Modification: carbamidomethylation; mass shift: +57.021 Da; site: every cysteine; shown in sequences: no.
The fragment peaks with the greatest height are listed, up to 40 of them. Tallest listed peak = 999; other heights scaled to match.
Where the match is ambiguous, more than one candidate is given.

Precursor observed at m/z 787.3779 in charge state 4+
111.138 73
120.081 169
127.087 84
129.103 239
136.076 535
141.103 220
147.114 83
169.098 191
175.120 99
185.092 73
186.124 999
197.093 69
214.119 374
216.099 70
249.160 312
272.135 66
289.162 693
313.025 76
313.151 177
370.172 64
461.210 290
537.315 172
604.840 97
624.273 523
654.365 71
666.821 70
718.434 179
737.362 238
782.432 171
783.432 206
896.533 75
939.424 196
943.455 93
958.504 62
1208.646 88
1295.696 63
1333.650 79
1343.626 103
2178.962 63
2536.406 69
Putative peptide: NVGSPSANIPEHWHYISFGLSDLYGDNR selected as M+1
Certainty: high
Modified residues: none
Share of listed intensity explained: 59%
Bond coverage: 8 of 27
Organism: Homo sapiens
Observed mass: 3145.482 Da (M+1 peak)
Order taken from the database: N1-V2, G3-I16, S17-L20, S21-D22, G25-D26
Interpreted peaks: imm. F 120.08, imm. Y 136.08, y1 175.12, int(SP) 185.09, a2 186.12, b2-NH3 197.09, b2 214.12, y2-NH3 272.14, y2 289.16, int(PSAN) 370.17, y4 461.21, y5 624.27, y6 737.36, y8 939.42, y12 1343.63

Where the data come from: The sample material stems from Homo sapiens. Digestion: trypsin. The peptide ions were fragmented by HCD.